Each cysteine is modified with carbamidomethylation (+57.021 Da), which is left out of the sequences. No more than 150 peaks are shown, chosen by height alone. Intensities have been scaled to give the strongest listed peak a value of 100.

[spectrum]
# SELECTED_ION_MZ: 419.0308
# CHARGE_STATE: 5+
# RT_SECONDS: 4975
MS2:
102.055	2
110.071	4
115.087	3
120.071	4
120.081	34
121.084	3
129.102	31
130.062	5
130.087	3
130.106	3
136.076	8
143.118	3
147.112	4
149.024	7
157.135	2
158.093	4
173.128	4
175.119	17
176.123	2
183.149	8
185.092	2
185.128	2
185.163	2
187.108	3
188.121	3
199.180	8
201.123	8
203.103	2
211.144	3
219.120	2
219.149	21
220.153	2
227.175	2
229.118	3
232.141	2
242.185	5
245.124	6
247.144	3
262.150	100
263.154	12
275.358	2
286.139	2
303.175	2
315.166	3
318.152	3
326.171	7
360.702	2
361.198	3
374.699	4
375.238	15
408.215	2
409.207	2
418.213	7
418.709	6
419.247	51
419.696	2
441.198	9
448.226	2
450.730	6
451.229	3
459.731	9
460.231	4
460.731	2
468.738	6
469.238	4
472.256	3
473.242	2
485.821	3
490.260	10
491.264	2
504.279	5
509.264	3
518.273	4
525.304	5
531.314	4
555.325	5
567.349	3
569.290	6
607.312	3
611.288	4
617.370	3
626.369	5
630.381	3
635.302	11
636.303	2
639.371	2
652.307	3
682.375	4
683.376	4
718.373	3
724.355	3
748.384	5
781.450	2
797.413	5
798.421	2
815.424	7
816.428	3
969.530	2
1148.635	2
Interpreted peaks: immonium H = 110.071, immonium F = 120.081, immonium F isotope = 121.084, y1-NH3 = 158.093, internal IS-CO = 173.128, y1 = 175.119, y1 isotope = 176.123, internal PL-CO = 183.149, y3++ = 188.121, internal IS = 201.123, internal PL = 211.144, a2 = 219.149, a2 isotope = 220.153, internal LD = 229.118, internal LK = 242.185, y2-NH3 = 245.124, b2 = 247.144, y2 = 262.150, y2 isotope = 263.154, b5++ = 318.152, internal PLD = 326.171, b6++ = 374.699, y3 = 375.238, y7++ = 408.215, b7-H2O++ = 409.207, internal PLDD = 441.198, b8-H2O++ = 459.731, b8-H2O++ isotope = 460.231, b8-H2O++ 2nd isotope = 460.731, b8++ = 468.738, b8++ isotope = 469.238, y8++ = 472.256, y4-NH3 = 473.242, y4 = 490.260, y4 isotope = 491.264, b9-H2O++ = 509.264, b9++ = 518.273, a5 = 607.312, b5 = 635.302, b5 isotope = 636.303, y6 = 718.373, b6 = 748.384, y7-H2O = 797.413, y7-H2O isotope = 798.421, y7 = 815.424, y7 isotope = 816.428, b10 = 1148.635
Best hit: FVNHHISTVLKPLDDLSR
Confidence: 99%
Formula: C94H151N27O27
Explained intensity: 60%
Bond coverage: 12 of 17
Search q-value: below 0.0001
Neutral mass: 2090.118 Da

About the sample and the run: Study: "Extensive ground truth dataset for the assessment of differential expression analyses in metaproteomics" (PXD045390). The digestion used trypsin. Spectra from Orbitrap Exploris 480, fragmentation method HCD.